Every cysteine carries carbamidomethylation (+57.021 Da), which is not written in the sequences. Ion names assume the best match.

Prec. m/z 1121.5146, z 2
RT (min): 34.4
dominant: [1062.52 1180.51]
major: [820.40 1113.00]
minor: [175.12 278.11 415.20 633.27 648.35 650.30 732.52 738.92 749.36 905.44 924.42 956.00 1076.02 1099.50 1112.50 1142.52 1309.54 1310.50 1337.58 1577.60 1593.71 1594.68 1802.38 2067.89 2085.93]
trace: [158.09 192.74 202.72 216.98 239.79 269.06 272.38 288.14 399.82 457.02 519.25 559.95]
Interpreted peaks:
158.09  y1-17
175.12  y1
278.11  b2
415.20  y3-17
519.25  y4
633.27  y5-17
648.35  b5
650.30  y5
749.36  y6
820.40  y7
905.44  b7
1062.52  y9
1112.50  precursor-18^2+
1113.00  precursor-17^2+
1180.51  b9
1309.54  b10
1337.58  y11
1594.68  y13
2067.89  b17
ID: YNLTRQECDEIAVMSQER
Chance of being right: 99%
Competing matches: none in contention
Modifications: only the fixed ones
Calculated mass: 2241.0154 Da
Mass error: -0.3 ppm
Matched intensity: 70%
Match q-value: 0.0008
Protein match: Acetyl-CoA acetyltransferase (HMP0721_1667, E6MHW2)
Organism: Pseudoramibacter alactolyticus

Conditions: Species in the dataset: Anaerostipes caccae and Pseudoramibacter alactolyticus. Conditions of this sample: material: cells; time: mid-exponential phase. Enzyme used for proteolysis: trypsin. Precursors were fragmented using HCD; instrument: Q Exactive.